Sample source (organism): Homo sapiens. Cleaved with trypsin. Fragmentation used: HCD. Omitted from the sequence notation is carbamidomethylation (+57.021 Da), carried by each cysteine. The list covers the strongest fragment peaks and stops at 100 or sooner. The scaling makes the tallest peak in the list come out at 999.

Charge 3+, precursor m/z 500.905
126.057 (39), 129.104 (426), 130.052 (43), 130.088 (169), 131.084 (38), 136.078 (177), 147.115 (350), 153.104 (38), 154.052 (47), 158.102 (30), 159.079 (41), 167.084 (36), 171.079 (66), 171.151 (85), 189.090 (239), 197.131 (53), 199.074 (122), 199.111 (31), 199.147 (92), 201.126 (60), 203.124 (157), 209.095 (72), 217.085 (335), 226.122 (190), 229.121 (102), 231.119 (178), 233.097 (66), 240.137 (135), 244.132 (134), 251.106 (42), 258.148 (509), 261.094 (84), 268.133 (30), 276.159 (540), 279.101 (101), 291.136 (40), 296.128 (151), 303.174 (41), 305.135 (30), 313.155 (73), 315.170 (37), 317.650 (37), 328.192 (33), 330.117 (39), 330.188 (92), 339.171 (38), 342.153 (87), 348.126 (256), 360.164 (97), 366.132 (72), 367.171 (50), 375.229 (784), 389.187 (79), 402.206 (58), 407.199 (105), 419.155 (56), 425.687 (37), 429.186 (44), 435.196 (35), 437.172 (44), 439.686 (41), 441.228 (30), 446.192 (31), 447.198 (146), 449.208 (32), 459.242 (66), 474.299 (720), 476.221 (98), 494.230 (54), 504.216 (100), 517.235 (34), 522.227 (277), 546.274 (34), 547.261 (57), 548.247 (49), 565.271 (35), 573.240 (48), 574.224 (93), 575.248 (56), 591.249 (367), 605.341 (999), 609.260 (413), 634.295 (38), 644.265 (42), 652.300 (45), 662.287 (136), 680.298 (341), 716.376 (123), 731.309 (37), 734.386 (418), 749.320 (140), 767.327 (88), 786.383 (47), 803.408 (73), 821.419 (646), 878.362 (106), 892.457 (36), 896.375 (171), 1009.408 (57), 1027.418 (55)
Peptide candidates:
#1 DKYDSASEMVVEK, 0.99
Mods: none
Formula: C63H101N15O25S
Monoisotopic mass: 1499.6814 Da
Bonds covered: 11 of 12
Stretches of unproven order: D1-K2
Fragment ions:
129.104,y1-18
130.088,y1-17
131.084,int(SA-28)
136.078,Y immonium
147.115,y1
159.079,int(SA)
171.151,int(VV-28)
189.090,int(SE-28)
199.074,int(SE-18)
199.147,int(VV)
201.126,int(VE-28)
203.124,int(MV-28)
217.085,int(SE)
226.122,b2-18
229.121,int(VE)
231.119,int(MV)
233.097,int(EM-28)
244.132,b2
251.106,int(YD-28)
258.148,y2-18
261.094,int(EM)
276.159,y2
279.101,int(YD)
296.128,b5-18^2
303.174,y5^2
305.135,b5^2
328.192,int(VVE)
330.117,int(SEM-18)
330.188,int(MVV)
342.153,int(EMV-18)
348.126,int(SEM)
360.164,int(EMV)
366.132,int(YDS)
375.229,y3
389.187,b3-18
402.206,y7-18^2
407.199,b3
437.172,int(YDSA)
439.686,b8-18^2
447.198,int(SEMV)
474.299,y4
494.230,a4
504.216,b4-18
522.227,b4
591.249,b5-18
605.341,y5
609.260,b5
652.300,a6
662.287,b6-18
680.298,b6
716.376,y6-18
734.386,y6
749.320,b7-18
767.327,b7
803.408,y7-18
821.419,y7
878.362,b8-18
892.457,y8
896.375,b8
1009.408,b9-18
1027.418,b9